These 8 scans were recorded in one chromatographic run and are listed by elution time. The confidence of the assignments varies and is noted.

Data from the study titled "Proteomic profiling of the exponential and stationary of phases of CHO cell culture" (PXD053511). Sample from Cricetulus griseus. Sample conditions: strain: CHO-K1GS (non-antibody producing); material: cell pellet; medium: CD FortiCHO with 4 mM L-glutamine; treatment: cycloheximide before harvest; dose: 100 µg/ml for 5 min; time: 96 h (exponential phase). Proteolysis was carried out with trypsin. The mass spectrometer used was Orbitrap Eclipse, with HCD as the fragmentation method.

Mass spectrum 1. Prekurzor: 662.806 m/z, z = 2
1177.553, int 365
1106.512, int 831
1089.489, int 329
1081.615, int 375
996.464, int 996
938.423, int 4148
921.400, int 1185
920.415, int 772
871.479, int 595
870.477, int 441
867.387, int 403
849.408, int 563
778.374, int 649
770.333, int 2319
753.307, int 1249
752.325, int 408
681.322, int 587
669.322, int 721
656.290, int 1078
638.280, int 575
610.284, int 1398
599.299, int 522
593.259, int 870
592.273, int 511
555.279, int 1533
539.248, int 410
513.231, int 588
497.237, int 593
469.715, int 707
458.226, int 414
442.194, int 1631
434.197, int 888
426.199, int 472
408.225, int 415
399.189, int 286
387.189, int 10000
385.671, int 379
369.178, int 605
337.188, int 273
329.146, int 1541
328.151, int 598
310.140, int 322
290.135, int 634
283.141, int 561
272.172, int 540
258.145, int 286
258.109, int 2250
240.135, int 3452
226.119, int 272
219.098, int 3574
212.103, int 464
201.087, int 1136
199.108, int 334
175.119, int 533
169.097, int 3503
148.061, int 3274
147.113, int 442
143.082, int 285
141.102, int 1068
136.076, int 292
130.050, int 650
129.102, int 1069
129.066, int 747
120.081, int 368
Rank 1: AGEAPTENPAPAAE
Conf.: high
Annotated peaks: 129.066 (b2), 130.050 (y1-H2O), 141.102 (internal AP-CO), 143.082 (internal AA), 148.061 (y1), 169.097 (internal AP), 199.108 (internal PT), 201.087 (y2-H2O), 212.103 (internal NP), 219.098 (y2), 240.135 (internal APA), 258.109 (b3), 283.141 (internal NPA), 290.135 (y3), 310.140 (internal PTE-H2O), 328.151 (internal PTE), 329.146 (b4), 337.188 (internal PAPA), 369.178 (y4-H2O), 387.189 (y4), 399.189 (internal EAPT), 408.225 (internal PAPAA), 426.199 (b5), 442.194 (internal PTEN), 458.226 (y5), 539.248 (internal PTENP), 555.279 (y6), 610.284 (internal PTENPA), 638.280 (b7-H2O), 656.290 (b7), 669.322 (y7), 752.325 (b8-H2O), 753.307 (b8-NH3), 770.333 (b8), 867.387 (b9), 920.415 (b10-H2O), 921.400 (b10-NH3), 938.423 (b10), 996.464 (y10), 1089.489 (b12-NH3), 1106.512 (b12), 1177.553 (b13)

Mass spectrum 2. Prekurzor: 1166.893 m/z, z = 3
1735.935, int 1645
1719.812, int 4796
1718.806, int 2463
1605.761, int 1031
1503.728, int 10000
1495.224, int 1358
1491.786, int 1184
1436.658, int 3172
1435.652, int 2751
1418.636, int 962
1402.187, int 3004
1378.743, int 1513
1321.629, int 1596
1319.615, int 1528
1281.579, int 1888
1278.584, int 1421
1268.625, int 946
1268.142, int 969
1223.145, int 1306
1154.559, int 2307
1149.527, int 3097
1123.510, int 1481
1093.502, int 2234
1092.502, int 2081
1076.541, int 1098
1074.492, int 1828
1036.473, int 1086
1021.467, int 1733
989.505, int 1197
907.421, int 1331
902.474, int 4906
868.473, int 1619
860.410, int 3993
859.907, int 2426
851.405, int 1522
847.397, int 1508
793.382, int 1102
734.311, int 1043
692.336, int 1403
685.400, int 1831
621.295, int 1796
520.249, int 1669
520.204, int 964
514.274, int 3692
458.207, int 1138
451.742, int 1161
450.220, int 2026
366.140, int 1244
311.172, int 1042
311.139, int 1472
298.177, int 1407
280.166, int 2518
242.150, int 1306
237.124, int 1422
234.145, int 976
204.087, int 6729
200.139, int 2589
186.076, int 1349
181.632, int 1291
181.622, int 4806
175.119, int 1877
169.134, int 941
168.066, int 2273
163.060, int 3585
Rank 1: NIPGFSSSGNISSAPVTYPSVGTQGANNTATGSNSR picked at isotope +1
Conf.: fairly high
Annotated peaks: 175.119 (y1), 200.139 (a2), 280.166 (internal PVT-H2O), 298.177 (internal PVT), 520.249 (y5), 621.295 (y6), 692.336 (y7), 793.382 (y8), 847.397 (b9), 859.907 (y18^2), 860.410 (y18^2 M+1), 907.421 (y9), 1021.467 (y10), 1074.492 (y11-H2O), 1092.502 (y11), 1093.502 (y11 M+1), 1149.527 (y12), 1319.615 (b14), 1418.636 (y15-NH3), 1435.652 (y15), 1436.658 (y15 M+1), 1718.806 (y18), 1719.812 (y18 M+1)

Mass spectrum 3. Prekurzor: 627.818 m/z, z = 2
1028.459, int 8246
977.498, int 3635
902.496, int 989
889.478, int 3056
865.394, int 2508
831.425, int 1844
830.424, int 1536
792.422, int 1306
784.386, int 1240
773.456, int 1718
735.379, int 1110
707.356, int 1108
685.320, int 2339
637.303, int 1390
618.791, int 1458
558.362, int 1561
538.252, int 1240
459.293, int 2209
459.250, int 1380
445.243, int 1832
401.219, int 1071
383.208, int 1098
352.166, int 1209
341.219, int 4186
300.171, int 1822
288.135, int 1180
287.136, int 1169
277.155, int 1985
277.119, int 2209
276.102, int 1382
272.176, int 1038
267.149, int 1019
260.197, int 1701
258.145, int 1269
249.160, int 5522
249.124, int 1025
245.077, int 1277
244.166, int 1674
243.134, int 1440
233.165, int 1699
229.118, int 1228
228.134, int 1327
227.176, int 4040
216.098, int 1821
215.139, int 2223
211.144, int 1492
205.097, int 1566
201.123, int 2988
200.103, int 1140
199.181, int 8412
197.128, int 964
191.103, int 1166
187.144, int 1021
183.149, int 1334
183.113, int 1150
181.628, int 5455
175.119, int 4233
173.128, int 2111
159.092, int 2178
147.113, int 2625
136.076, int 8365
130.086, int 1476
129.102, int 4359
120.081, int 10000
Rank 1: LLDEVFFS[Formyl]EK
Conf.: fairly high
Annotated peaks: 120.081 (imm. F), 129.102 (y1-H2O), 130.086 (y1-NH3), 147.113 (y1), 199.181 (a2), 227.176 (b2), 258.145 (y2-H2O), 538.252 (y4), 685.320 (y5), 784.386 (y6), 1028.459 (y8)

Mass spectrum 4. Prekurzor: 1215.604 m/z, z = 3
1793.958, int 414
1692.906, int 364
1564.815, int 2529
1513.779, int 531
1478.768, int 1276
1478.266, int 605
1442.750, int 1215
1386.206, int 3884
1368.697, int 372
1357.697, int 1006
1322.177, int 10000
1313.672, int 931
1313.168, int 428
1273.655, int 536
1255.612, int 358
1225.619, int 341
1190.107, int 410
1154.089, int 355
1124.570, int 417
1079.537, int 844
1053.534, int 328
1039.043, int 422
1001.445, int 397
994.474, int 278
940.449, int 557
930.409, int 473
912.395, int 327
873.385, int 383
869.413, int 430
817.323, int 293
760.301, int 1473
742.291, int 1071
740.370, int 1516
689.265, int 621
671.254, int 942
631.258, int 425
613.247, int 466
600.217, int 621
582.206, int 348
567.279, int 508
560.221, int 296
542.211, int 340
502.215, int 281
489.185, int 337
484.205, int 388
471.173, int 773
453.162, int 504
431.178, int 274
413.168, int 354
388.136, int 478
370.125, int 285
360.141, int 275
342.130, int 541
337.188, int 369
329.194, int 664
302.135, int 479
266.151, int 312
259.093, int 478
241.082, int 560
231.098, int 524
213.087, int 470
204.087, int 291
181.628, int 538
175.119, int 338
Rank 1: EEETEAAIGAPPAATEGPETKPVLMALAEGPGAEGPR picked at isotope +1
Conf.: high
Annotated peaks: 175.119 (y1), 231.098 (a2), 241.082 (b2-H2O), 259.093 (b2), 266.151 (internal APP), 302.135 (internal TEA), 329.194 (y3), 337.188 (internal APPA), 360.141 (a3), 370.125 (b3-H2O), 388.136 (b3), 413.168 (internal EGPE), 431.178 (internal ETEA), 471.173 (b4-H2O), 489.185 (b4), 567.279 (internal PPAATE), 600.217 (b5-H2O), 671.254 (b6-H2O), 689.265 (b6), 740.370 (y8), 742.291 (b7-H2O), 760.301 (b7), 869.413 (y9), 873.385 (b8), 912.395 (b9-H2O), 930.409 (b9), 940.449 (y10), 1001.445 (b10), 1039.043 (y21^2), 1053.534 (y11), 1124.570 (y12), 1154.089 (y23^2), 1255.612 (y13), 1273.655 (y26^2), 1313.168 (y27-H2O^2), 1313.672 (y27-NH3^2), 1322.177 (y27^2), 1357.697 (y28^2), 1368.697 (y14), 1386.206 (y29^2), 1442.750 (y30^2), 1478.266 (y31^2), 1478.768 (y31^2 M+1), 1513.779 (y32^2), 1564.815 (y16), 1692.906 (y17), 1793.958 (y18)

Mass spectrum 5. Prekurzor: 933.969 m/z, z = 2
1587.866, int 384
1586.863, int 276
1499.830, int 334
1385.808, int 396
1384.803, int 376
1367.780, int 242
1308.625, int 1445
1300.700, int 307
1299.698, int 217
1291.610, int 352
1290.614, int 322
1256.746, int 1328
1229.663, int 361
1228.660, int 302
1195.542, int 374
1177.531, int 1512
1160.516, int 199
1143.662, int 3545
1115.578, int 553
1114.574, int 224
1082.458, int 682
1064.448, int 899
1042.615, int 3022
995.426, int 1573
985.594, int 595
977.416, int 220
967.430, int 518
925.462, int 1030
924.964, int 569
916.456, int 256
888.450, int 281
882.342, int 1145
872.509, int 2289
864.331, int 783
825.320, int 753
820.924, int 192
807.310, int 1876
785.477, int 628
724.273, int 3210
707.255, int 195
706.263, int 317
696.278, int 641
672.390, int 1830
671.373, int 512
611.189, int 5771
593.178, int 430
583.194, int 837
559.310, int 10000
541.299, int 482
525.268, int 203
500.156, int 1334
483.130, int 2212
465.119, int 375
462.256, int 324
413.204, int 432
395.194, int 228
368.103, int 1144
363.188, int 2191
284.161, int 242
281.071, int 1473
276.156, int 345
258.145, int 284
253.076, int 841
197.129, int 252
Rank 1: C[Pyro-carbamidomethyl]HSDQLTGLSLLPVSEK
Conf.: medium
Annotated peaks: 197.129 (internal PV), 253.076 (a2), 258.145 (y2-H2O), 276.156 (y2), 281.071 (b2), 284.161 (internal PVS), 363.188 (y3), 368.103 (b3), 413.204 (internal PVSE), 462.256 (y4), 465.119 (b4-H2O), 483.130 (b4), 541.299 (y5-H2O), 559.310 (y5), 583.194 (a5), 593.178 (b5-H2O), 611.189 (b5), 672.390 (y6), 696.278 (a6), 706.263 (b6-H2O), 724.273 (b6), 785.477 (y7), 807.310 (b7-H2O), 825.320 (b7), 864.331 (b8-H2O), 872.509 (y8), 882.342 (b8), 924.964 (precursor-H2O^2), 925.462 (precursor-NH3^2), 967.430 (a9), 977.416 (b9-H2O), 985.594 (y9), 995.426 (b9), 1042.615 (y10), 1064.448 (b10-H2O), 1082.458 (b10), 1143.662 (y11), 1177.531 (b11-H2O), 1195.542 (b11), 1256.746 (y12), 1290.614 (b12-H2O), 1291.610 (b12-NH3), 1308.625 (b12), 1367.780 (y13-NH3), 1384.803 (y13), 1385.808 (y13 M+1), 1499.830 (y14), 1586.863 (y15), 1587.866 (y15 M+1)

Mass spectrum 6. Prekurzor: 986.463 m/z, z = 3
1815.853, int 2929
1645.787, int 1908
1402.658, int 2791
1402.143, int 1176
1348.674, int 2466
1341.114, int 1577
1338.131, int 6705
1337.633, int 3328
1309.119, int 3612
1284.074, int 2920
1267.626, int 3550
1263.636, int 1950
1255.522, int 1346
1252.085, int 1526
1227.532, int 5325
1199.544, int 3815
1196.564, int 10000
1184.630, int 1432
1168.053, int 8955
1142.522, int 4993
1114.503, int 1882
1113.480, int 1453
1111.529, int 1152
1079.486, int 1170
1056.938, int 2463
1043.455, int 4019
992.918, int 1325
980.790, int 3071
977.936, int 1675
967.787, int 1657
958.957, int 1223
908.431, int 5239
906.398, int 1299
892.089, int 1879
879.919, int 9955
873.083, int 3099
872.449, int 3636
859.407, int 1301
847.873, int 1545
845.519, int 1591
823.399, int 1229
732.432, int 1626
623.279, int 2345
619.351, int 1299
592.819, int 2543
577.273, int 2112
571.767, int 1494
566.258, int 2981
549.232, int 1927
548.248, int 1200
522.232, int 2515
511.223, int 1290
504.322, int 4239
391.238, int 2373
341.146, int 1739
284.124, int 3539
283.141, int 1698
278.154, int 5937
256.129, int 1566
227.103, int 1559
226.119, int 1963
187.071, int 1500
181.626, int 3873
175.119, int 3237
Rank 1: GPEGPQGP[Oxidation]P[Oxidation]GHVGP[Oxidation]P[Oxidation]GPDEC[Carbamidomethyl]EILDIIMK
Conf.: medium
Annotated peaks: 187.071 (internal EG), 226.119 (internal PQ), 227.103 (internal PE), 256.129 (a3), 278.154 (y2), 283.141 (internal GPQ), 284.124 (b3), 341.146 (b4), 391.238 (y3), 504.322 (y4), 522.232 (b11^2), 548.248 (b6-H2O), 549.232 (b6-NH3), 566.258 (b6), 571.767 (b12^2), 577.273 (internal P[Oxidation]P[Oxidation]GHVG), 619.351 (y5), 623.279 (b7), 732.432 (y6), 823.399 (y14^2), 845.519 (y7), 847.873 (b18^2), 879.919 (y15^2), 892.089 (y25^3), 906.398 (b10), 908.431 (y16^2), 980.790 (precursor-NH3^3), 1043.455 (b11), 1056.938 (b21^2), 1111.529 (y20^2), 1113.480 (b22^2), 1142.522 (b12), 1168.053 (y21^2), 1196.564 (y22^2), 1199.544 (b13), 1227.532 (b24^2), 1252.085 (y23-NH3^2), 1263.636 (y10), 1284.074 (b25^2), 1309.119 (y24^2), 1337.633 (y25^2), 1338.131 (y25^2 M+1), 1402.143 (y26^2), 1645.787 (y14), 1815.853 (y16)

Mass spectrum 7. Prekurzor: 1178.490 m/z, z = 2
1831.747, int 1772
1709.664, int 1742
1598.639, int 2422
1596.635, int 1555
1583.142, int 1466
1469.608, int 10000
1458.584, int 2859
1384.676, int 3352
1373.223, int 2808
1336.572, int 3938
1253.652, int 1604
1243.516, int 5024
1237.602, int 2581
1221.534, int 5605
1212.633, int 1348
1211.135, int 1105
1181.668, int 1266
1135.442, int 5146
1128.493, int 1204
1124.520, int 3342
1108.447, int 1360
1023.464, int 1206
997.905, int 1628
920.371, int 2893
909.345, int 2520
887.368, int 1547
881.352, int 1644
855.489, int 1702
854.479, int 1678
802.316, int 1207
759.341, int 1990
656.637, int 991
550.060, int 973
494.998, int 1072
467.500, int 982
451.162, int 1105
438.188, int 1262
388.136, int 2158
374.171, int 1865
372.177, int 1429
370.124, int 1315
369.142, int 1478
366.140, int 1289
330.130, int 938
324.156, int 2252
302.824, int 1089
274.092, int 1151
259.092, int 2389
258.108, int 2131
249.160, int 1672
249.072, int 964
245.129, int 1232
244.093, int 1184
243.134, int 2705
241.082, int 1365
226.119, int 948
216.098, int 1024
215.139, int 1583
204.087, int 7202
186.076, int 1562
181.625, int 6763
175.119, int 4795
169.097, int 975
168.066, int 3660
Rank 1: IEEEEQEPEPPEPFEYIDD with a sodium ion in place of a proton (+21.982 Da) (unlocalised)
Conf.: low
Annotated peaks: 215.139 (a2), 243.134 (b2), 249.072 (y2), 324.156 (internal PPE), 370.124 (internal EEE-H2O), 372.177 (b3), 374.171 (internal EPF), 388.136 (internal EEE), 887.368 (b7), 1135.442 (b9), 1221.534 (y10), 1458.584 (b12), 1469.608 (y12), 1598.639 (y13), 1831.747 (b15)

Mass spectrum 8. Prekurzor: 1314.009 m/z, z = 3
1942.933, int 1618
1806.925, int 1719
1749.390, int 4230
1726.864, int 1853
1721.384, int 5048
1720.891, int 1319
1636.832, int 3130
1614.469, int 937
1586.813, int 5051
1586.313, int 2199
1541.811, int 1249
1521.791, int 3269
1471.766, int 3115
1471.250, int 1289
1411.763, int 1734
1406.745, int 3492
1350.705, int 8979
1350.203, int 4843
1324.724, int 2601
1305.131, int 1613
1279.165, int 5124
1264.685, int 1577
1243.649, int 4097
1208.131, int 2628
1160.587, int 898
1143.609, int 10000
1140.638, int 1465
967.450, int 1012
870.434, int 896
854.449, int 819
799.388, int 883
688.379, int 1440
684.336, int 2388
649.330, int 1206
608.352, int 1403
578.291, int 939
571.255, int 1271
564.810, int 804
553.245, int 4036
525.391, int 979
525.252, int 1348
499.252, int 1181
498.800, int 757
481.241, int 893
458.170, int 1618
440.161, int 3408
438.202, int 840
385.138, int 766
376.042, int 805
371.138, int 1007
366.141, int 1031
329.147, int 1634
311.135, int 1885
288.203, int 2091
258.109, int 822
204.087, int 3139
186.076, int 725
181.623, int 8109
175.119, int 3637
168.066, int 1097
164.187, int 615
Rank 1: EAGALGPATETELAAAAEPGAETALTLQGLRPETAYELR picked at isotope +1
Conf.: fairly high
Annotated peaks: 175.119 (y1), 258.109 (b3), 288.203 (y2), 311.135 (b4-H2O), 329.147 (b4), 481.241 (b6-H2O), 499.252 (b6), 578.291 (b7-H2O), 649.330 (b8-H2O), 1143.609 (y21^2), 1208.131 (y22^2), 1243.649 (y23^2), 1279.165 (y24^2), 1350.203 (y26^2), 1350.705 (y26^2 M+1), 1406.745 (y27^2), 1521.791 (y29^2), 1586.313 (y30^2), 1586.813 (y30^2 M+1), 1636.832 (y31^2), 1720.891 (y33^2), 1721.384 (y33^2 M+1), 1749.390 (y34^2)